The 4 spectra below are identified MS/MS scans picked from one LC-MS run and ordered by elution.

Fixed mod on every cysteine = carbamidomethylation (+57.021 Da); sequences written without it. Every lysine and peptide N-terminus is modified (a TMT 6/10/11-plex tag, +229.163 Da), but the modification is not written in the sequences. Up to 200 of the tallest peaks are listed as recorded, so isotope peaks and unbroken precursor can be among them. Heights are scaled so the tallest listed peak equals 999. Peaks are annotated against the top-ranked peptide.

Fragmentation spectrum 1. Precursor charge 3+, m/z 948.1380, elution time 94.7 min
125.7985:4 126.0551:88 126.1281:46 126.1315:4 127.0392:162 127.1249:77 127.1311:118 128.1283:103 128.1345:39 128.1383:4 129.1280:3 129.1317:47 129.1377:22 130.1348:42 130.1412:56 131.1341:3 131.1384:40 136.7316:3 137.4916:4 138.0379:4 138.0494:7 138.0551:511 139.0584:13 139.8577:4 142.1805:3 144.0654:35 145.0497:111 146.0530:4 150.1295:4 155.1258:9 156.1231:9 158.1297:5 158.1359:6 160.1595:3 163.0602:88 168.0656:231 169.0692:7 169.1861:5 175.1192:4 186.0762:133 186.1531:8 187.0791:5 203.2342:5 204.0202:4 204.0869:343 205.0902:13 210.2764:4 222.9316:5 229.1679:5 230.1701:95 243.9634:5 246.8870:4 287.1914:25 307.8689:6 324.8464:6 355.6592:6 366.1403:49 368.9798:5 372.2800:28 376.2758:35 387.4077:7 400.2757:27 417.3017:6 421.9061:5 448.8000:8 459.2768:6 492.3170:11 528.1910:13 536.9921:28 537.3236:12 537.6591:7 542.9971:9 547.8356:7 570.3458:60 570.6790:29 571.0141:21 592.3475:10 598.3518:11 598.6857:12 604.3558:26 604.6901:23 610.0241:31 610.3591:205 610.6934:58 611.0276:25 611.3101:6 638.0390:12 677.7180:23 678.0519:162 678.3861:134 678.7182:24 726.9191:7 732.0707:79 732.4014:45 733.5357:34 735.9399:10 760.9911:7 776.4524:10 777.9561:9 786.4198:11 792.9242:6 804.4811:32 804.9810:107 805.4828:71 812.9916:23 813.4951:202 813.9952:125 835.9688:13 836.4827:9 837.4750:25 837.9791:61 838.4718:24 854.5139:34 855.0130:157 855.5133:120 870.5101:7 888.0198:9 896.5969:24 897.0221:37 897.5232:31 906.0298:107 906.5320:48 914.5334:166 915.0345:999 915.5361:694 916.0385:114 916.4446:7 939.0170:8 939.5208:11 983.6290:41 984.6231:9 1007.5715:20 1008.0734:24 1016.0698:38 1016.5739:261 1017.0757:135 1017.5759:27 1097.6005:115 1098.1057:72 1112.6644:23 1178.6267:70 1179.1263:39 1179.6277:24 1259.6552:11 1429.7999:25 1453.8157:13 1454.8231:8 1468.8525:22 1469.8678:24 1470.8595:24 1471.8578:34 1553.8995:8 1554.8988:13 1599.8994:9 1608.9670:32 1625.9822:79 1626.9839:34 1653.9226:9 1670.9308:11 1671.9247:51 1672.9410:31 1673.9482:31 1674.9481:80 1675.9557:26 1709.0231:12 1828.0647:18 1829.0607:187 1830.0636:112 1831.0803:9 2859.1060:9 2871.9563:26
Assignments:
126.1281	reporter
126.1315	reporter
127.1249	reporter
127.1311	reporter
128.1283	reporter
128.1345	reporter
128.1383	reporter
129.1280	reporter
129.1317	reporter
129.1377	reporter
130.1348	reporter
130.1412	reporter
131.1341	reporter
131.1384	reporter
138.0551	HexNAc fragment oxonium
139.0584	HexNAc fragment oxonium 13C
144.0654	HexNAc fragment oxonium
168.0656	HexNAc-2H2O oxonium
169.0692	HexNAc-2H2O oxonium 13C
186.0762	HexNAc-H2O oxonium
187.0791	HexNAc-H2O oxonium 13C
204.0869	HexNAc oxonium
205.0902	HexNAc oxonium 13C
230.1701	intact tag
287.1914	b1
366.1403	HexHexNAc oxonium
372.2800	a2
376.2758	y1
400.2757	b2
492.3170	y4²⁺
528.1910	Hex2HexNAc oxonium
610.3591	Y1³⁺
610.6934	Y1³⁺ 13C
611.0276	Y1³⁺ 13C2
678.0519	Y2³⁺
678.3861	Y2³⁺ 13C
678.7182	Y2³⁺ 13C2
732.0707	Y3³⁺
732.4014	Y3³⁺ 13C
733.5357	y2
813.4951	Y0²⁺
813.9952	Y0²⁺ 13C
896.5969	y3
915.0345	Y1²⁺
915.5361	Y1²⁺ 13C
916.0385	Y1²⁺ 13C2
983.6290	y4
1016.5739	Y2²⁺
1017.0757	Y2²⁺ 13C
1017.5759	Y2²⁺ 13C2
1097.6005	Y3²⁺
1098.1057	Y3²⁺ 13C
1112.6644	y5
1178.6267	Y4²⁺
1179.1263	Y4²⁺ 13C
1179.6277	Y4²⁺ 13C2
1259.6552	Y5²⁺
1625.9822	Y0
1626.9839	Y0 13C
1829.0607	Y1
1830.0636	Y1 13C
1831.0803	Y1 13C2
Interpretation: GIN(HexNAc2Hex5)ESYKK, fairly high
Elemental formula: C111[13C]12H203N16[15N]3O55
Backbone bonds with an ion: 7 of 7

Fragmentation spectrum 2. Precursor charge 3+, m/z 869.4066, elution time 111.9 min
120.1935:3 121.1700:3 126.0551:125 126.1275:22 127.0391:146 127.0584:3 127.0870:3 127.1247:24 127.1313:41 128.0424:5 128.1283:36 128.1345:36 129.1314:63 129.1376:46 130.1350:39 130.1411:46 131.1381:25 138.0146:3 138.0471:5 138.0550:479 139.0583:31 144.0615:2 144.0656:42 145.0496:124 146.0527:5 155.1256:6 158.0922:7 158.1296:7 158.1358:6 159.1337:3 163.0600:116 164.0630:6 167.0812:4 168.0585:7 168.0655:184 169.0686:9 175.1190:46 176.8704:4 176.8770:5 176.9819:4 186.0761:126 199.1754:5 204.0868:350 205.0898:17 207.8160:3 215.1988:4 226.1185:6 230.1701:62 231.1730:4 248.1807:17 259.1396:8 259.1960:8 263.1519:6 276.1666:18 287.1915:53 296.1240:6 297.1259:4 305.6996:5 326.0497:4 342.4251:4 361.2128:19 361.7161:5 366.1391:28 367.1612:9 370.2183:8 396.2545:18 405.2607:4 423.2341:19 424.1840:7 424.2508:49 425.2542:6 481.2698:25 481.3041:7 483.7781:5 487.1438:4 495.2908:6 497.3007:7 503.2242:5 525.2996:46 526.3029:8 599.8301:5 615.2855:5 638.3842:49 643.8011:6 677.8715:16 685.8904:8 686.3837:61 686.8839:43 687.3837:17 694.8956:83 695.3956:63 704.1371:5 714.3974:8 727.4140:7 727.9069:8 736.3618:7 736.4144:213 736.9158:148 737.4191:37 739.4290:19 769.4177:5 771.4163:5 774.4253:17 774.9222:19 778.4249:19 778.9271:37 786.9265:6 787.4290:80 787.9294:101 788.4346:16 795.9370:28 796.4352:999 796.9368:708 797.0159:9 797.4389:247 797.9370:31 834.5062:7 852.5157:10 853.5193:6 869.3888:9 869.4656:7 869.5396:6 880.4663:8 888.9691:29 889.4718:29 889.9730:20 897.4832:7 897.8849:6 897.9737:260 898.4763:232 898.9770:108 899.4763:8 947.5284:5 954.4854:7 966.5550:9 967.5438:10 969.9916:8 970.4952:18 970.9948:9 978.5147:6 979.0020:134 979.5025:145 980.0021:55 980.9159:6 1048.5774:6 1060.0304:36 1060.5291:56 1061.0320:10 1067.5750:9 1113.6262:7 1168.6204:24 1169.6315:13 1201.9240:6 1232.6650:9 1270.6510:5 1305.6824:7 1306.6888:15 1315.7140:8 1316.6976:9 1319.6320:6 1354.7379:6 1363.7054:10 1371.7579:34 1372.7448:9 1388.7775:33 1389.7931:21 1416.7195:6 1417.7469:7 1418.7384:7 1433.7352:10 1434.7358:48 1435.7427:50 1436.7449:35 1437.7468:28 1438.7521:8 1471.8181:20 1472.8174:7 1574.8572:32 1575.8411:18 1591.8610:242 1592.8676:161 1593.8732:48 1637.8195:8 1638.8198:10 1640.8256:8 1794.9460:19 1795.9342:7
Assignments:
126.1275	reporter
127.1247	reporter
127.1313	reporter
128.1283	reporter
128.1345	reporter
129.1314	reporter
129.1376	reporter
130.1350	reporter
130.1411	reporter
131.1381	reporter
138.0550	HexNAc fragment oxonium
139.0583	HexNAc fragment oxonium 13C
144.0656	HexNAc fragment oxonium
168.0655	HexNAc-2H2O oxonium
169.0686	HexNAc-2H2O oxonium 13C
175.1190	y1
186.0761	HexNAc-H2O oxonium
204.0868	HexNAc oxonium
205.0898	HexNAc oxonium 13C
230.1701	intact tag
231.1730	intact tag 13C
276.1666	y2
287.1915	b1
361.2128	b5-H2O²⁺
361.7161	b5-H2O²⁺ 13C
366.1391	HexHexNAc oxonium
396.2545	a2
423.2341	y3
424.2508	b2
425.2542	b2 13C
525.2996	b3
526.3029	b3 13C
638.3842	b4
694.8956	Y0²⁺
695.3956	Y0²⁺ 13C
739.4290	b5
796.4352	Y1²⁺
796.9368	Y1²⁺ 13C
797.4389	Y1²⁺ 13C2
797.9370	Y1²⁺ 13C3
852.5157	b6
853.5193	b6 13C
897.9737	Y2²⁺
898.4763	Y2²⁺ 13C
898.9770	Y2²⁺ 13C2
899.4763	Y2²⁺ 13C3
979.0020	Y3²⁺
979.5025	Y3²⁺ 13C
980.0021	Y3²⁺ 13C2
1060.0304	Y4²⁺
1060.5291	Y4²⁺ 13C
1061.0320	Y4²⁺ 13C2
1388.7775	Y0
1591.8610	Y1
1592.8676	Y1 13C
1593.8732	Y1 13C2
1794.9460	Y2
1795.9342	Y2 13C
Interpretation: GHTLTLN(HexNAc2Hex5)FTR via the M+1 peak, fairly high
Elemental formula: C105[13C]4H178N19[15N]O52
Backbone bonds with an ion: 9 of 9

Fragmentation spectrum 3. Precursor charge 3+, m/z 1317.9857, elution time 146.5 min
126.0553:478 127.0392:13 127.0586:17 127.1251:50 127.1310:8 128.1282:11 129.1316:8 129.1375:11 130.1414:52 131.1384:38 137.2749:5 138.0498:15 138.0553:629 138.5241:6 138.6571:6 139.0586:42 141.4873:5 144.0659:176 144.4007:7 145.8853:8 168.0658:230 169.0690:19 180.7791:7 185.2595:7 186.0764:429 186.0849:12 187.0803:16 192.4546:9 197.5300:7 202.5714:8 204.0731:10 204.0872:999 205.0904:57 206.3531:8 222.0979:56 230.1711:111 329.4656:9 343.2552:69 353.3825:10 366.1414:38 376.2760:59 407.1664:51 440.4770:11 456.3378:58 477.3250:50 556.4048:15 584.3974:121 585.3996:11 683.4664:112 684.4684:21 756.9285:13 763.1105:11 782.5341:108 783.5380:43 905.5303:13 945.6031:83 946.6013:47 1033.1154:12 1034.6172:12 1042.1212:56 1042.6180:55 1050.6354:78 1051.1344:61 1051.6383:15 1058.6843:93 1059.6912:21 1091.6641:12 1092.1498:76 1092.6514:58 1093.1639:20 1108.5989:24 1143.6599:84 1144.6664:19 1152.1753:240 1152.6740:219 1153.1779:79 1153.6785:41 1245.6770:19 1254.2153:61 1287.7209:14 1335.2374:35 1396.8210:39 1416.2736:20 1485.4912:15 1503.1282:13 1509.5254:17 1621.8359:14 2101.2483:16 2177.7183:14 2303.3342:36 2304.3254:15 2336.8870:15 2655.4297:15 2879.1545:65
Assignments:
127.1251	reporter
127.1310	reporter
128.1282	reporter
129.1316	reporter
129.1375	reporter
130.1414	reporter
131.1384	reporter
138.0553	HexNAc fragment oxonium
139.0586	HexNAc fragment oxonium 13C
144.0659	HexNAc fragment oxonium
168.0658	HexNAc-2H2O oxonium
169.0690	HexNAc-2H2O oxonium 13C
186.0764	HexNAc-H2O oxonium
187.0803	HexNAc-H2O oxonium 13C
204.0872	HexNAc oxonium
205.0904	HexNAc oxonium 13C
230.1711	intact tag
343.2552	b1
366.1414	HexHexNAc oxonium
376.2760	y1
456.3378	b2
477.3250	y2
556.4048	a3
584.3974	b3
585.3996	b3 13C
683.4664	b4
684.4684	b4 13C
782.5341	b5
783.5380	b5 13C
905.5303	y6
945.6031	b6
946.6013	b6 13C
1050.6354	Y0²⁺
1051.1344	Y0²⁺ 13C
1051.6383	Y0²⁺ 13C2
1058.6843	b7
1059.6912	b7 13C
1152.1753	Y1²⁺
1152.6740	Y1²⁺ 13C
1153.1779	Y1²⁺ 13C2
1153.6785	Y1²⁺ 13C3
1396.8210	b10
2303.3342	Y1
2304.3254	Y1 13C
Interpretation: LLQVVYLHSNNITK plus an N-glycan near 1851 Da; its composition is open, taking the precursor as the M+1 isotope peak, fairly high

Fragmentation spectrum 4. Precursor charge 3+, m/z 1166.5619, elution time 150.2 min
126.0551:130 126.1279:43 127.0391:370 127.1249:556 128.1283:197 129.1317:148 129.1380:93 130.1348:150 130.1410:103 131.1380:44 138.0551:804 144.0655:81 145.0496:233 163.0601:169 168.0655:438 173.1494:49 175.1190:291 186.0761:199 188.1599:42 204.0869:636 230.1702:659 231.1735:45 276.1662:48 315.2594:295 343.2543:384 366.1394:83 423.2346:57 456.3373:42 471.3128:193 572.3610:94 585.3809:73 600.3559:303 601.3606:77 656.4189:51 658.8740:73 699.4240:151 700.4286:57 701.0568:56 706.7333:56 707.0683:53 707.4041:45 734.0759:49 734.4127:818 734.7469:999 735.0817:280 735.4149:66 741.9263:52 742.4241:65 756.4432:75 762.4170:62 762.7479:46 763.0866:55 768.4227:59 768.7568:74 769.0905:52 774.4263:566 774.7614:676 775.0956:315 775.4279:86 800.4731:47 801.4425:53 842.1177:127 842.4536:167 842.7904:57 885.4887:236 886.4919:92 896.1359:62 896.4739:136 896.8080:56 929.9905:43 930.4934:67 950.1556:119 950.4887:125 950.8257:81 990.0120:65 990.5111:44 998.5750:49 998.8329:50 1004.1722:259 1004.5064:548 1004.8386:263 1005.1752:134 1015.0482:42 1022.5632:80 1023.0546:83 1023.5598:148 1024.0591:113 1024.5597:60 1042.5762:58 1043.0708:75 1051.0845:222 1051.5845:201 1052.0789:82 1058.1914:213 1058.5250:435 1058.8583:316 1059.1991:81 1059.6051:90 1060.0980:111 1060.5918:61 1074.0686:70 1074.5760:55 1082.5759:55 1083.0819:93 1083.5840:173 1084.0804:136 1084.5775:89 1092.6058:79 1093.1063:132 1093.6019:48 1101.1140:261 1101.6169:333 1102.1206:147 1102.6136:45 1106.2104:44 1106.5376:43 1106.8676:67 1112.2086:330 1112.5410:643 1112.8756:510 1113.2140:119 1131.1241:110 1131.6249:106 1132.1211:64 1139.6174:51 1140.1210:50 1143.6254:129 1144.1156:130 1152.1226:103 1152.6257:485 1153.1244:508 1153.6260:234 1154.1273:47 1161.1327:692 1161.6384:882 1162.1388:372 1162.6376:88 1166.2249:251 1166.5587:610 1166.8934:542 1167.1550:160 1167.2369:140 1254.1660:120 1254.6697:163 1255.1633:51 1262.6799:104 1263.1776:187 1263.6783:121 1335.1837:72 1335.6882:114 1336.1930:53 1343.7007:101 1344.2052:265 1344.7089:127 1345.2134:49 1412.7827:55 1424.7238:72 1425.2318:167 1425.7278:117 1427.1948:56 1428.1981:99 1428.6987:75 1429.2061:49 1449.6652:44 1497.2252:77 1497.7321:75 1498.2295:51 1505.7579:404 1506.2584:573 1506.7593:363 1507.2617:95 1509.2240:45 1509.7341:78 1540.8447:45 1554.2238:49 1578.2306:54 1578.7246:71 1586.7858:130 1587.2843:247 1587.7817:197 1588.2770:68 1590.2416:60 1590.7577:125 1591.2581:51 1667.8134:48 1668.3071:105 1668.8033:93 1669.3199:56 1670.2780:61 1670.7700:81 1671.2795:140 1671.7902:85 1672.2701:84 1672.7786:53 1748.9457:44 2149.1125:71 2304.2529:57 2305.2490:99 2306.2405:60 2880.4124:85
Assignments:
126.1279	reporter
127.1249	reporter
128.1283	reporter
129.1317	reporter
129.1380	reporter
130.1348	reporter
130.1410	reporter
131.1380	reporter
138.0551	HexNAc fragment oxonium
144.0655	HexNAc fragment oxonium
168.0655	HexNAc-2H2O oxonium
175.1190	y1
186.0761	HexNAc-H2O oxonium
204.0869	HexNAc oxonium
230.1702	intact tag
231.1735	intact tag 13C
276.1662	y2
315.2594	a1
343.2543	b1
366.1394	HexHexNAc oxonium
423.2346	y3
471.3128	b2
572.3610	a3
600.3559	b3
601.3606	b3 13C
699.4240	b4
700.4286	b4 13C
706.7333	Y0³⁺
707.0683	Y0³⁺ 13C
707.4041	Y0³⁺ 13C2
741.9263	b11²⁺
742.4241	b11²⁺ 13C
756.4432	b5
842.1177	Y2³⁺
842.4536	Y2³⁺ 13C
842.7904	Y2³⁺ 13C2
885.4887	b6
886.4919	b6 13C
896.1359	Y3³⁺
896.4739	Y3³⁺ 13C
896.8080	Y3³⁺ 13C2
950.1556	Y4³⁺
950.4887	Y4³⁺ 13C
950.8257	Y4³⁺ 13C2
998.5750	b7
1004.1722	Y5³⁺
1004.5064	Y5³⁺ 13C
1004.8386	Y5³⁺ 13C2
1005.1752	Y5³⁺ 13C3
1059.6051	Y0²⁺
1060.0980	Y0²⁺ 13C
1060.5918	Y0²⁺ 13C2
1161.1327	Y1²⁺
1161.6384	Y1²⁺ 13C
1162.1388	Y1²⁺ 13C2
1162.6376	Y1²⁺ 13C3
1166.2249	parent³⁺
1166.5587	parent³⁺ 13C
1166.8934	parent³⁺ 13C2
1167.2369	parent³⁺ 13C3
1262.6799	Y2²⁺
1263.1776	Y2²⁺ 13C
1263.6783	Y2²⁺ 13C2
1343.7007	Y3²⁺
1344.2052	Y3²⁺ 13C
1344.7089	Y3²⁺ 13C2
1345.2134	Y3²⁺ 13C3
1424.7238	Y4²⁺
1425.2318	Y4²⁺ 13C
1425.7278	Y4²⁺ 13C2
1505.7579	Y5²⁺
1506.2584	Y5²⁺ 13C
1506.7593	Y5²⁺ 13C2
1507.2617	Y5²⁺ 13C3
Interpretation: IQEVGEITNLRVN(HexNAc2Hex6)FTR via the M+1 peak, fairly high
Elemental formula: C142[13C]4H243N28[15N]O68
Backbone bonds with an ion: 11 of 15

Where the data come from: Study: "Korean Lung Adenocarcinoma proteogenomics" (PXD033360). Taxonomy: Homo sapiens. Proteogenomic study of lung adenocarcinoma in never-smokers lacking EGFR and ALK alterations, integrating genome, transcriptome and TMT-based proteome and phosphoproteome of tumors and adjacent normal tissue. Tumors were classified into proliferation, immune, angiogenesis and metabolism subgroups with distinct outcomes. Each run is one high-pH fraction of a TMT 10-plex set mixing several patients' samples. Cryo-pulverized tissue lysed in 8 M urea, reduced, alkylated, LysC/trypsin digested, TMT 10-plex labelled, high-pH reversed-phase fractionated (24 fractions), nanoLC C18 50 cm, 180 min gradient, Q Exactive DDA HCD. Conditions of this sample: material: lung tissue; clinical group: never-smoker lung adenocarcinoma without EGFR or ALK alteration; extract: tryptic peptides, high-pH reversed-phase fraction, global proteome; fraction: 1. Enzymatic digestion was performed using trypsin. Setup: Q Exactive, HCD.